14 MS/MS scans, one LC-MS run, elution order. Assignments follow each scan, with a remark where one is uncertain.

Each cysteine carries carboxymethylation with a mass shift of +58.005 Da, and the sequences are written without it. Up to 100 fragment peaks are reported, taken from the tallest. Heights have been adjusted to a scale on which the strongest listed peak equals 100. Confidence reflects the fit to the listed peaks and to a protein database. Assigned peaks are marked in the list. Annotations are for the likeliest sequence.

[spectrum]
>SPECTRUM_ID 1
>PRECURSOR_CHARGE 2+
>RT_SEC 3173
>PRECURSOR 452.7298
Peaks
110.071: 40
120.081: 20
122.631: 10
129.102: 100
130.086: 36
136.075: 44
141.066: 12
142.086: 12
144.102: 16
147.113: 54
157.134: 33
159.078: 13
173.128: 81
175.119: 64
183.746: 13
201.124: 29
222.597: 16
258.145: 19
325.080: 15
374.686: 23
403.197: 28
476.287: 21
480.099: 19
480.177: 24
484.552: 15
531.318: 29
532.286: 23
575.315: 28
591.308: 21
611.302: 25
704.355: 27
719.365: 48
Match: not identified

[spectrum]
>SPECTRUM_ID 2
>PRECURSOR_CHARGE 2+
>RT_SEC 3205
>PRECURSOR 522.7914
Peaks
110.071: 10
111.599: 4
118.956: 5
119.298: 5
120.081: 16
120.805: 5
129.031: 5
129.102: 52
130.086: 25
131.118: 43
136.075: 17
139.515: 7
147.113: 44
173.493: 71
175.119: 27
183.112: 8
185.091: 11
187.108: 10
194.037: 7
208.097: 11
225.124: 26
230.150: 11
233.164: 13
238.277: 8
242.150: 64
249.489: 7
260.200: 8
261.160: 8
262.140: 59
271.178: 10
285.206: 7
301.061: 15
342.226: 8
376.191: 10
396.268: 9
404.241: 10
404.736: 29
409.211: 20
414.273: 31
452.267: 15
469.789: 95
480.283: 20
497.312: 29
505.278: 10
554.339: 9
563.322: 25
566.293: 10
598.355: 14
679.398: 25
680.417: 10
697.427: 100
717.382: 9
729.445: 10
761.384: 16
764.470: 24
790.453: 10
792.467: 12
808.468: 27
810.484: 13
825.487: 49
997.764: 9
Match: none found

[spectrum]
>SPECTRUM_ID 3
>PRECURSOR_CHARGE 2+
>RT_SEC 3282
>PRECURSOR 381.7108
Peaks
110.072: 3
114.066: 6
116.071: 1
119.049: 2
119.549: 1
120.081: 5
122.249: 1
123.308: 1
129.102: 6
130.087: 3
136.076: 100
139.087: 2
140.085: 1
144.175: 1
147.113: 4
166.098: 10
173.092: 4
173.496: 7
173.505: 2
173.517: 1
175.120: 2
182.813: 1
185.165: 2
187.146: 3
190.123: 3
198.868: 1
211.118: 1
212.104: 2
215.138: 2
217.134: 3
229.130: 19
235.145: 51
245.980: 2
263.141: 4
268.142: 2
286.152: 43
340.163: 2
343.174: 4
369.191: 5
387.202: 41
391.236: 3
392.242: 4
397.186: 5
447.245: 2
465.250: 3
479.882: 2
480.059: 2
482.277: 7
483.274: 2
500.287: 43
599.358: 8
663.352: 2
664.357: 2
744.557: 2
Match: none found

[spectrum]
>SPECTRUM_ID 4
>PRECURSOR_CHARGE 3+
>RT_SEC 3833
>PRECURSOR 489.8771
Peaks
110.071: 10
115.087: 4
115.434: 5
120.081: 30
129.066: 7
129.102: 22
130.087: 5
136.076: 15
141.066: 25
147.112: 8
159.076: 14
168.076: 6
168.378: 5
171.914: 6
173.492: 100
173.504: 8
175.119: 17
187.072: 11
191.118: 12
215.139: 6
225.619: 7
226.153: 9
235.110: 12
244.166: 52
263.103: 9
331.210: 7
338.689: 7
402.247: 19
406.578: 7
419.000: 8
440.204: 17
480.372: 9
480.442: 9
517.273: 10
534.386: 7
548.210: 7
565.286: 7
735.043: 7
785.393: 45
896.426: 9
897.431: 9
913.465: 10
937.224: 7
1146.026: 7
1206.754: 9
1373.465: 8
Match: no confident match

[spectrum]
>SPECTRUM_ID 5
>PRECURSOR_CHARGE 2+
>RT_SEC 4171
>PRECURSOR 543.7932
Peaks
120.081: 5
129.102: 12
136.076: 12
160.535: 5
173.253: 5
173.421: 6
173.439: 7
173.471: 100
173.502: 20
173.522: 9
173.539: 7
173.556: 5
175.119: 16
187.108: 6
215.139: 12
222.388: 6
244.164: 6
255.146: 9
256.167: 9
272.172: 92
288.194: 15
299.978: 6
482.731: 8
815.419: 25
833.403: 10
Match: not identified

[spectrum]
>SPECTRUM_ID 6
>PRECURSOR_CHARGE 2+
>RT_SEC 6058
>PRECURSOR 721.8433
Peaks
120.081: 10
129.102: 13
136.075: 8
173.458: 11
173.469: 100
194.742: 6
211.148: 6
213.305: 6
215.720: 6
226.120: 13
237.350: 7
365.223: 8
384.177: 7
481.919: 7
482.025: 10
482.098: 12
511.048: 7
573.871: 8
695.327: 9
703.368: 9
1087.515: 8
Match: unidentified

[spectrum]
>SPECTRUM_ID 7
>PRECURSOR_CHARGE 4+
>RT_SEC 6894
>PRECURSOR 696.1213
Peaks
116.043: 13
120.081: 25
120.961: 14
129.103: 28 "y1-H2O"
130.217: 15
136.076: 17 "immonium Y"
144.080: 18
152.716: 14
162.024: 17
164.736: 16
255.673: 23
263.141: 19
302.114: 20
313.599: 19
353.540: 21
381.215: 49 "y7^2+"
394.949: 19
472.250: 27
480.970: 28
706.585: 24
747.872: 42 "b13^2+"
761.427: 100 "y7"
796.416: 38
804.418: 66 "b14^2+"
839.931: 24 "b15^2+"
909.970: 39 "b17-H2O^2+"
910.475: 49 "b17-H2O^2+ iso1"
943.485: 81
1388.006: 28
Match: VNTTQKRYAICSALAASALPALVM(ox)SK - toss-up

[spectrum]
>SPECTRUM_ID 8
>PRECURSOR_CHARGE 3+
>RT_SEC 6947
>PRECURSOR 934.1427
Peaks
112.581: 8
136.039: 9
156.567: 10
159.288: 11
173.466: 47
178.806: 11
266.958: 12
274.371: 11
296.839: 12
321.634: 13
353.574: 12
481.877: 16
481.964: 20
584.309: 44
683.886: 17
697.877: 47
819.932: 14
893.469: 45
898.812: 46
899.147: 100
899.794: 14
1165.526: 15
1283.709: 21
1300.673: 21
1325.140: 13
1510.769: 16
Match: no reliable match

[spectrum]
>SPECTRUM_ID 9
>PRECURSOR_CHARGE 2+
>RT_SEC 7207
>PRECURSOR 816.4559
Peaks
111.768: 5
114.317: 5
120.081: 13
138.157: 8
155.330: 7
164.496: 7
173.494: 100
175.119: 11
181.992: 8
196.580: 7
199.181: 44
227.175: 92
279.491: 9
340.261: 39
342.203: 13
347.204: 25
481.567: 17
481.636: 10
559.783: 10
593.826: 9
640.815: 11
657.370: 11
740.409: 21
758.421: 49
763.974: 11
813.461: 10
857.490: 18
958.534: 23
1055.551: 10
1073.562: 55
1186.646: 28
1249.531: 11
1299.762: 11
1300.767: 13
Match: no reliable match

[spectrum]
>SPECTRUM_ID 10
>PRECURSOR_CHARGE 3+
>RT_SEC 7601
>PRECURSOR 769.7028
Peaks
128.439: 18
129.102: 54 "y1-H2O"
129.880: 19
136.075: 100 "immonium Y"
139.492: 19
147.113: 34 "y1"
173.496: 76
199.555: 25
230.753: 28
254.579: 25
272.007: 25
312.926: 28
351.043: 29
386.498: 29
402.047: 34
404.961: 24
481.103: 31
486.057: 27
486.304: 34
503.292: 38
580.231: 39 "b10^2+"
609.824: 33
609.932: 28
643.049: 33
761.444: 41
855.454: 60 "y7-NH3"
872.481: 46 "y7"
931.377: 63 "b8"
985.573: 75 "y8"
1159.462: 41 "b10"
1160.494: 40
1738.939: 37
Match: DFSSHDEINNYLQQIDQLK - very likely
Precursor error: +2.2 ppm; Cleavages seen: 5 of 18; Stretches of unproven order: D1-I8, Q13-L18

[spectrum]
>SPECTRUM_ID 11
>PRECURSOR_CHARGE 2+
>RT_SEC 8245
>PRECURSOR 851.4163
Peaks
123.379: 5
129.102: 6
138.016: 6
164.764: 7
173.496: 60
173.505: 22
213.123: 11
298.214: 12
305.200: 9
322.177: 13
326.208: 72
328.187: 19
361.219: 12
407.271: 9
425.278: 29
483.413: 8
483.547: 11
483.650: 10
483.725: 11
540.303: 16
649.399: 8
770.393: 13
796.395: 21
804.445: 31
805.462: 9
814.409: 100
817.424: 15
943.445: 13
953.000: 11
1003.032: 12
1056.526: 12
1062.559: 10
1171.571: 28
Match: unknown

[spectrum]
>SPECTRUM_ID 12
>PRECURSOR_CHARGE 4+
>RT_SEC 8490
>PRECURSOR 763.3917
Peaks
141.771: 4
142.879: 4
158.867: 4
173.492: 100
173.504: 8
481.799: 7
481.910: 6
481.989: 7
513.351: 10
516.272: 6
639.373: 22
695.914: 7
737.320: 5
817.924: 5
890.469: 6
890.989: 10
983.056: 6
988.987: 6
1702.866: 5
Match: no reliable match

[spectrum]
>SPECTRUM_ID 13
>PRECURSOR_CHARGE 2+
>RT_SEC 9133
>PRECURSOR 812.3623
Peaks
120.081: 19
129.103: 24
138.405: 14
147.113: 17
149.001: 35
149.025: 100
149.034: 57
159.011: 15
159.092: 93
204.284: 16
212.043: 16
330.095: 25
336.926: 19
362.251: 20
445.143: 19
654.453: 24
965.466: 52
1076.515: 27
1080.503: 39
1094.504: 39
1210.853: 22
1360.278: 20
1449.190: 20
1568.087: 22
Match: unidentified

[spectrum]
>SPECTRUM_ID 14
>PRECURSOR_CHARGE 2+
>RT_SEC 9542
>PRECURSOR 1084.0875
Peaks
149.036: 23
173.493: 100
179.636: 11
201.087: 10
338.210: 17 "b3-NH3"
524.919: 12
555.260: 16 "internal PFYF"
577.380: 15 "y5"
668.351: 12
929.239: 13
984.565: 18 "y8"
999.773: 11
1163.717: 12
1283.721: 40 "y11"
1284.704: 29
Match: QLLAEESLPTTPFYFILGK - toss-up

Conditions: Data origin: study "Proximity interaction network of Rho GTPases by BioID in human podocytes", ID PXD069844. The biological material was derived from Homo sapiens. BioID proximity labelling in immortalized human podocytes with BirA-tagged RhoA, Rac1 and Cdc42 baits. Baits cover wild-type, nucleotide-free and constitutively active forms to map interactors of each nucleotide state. Recorded for this sample: material: immortalized podocytes, streptavidin pulldown. For digestion, trypsin was used. Tandem mass spectra were obtained on Orbitrap Fusion.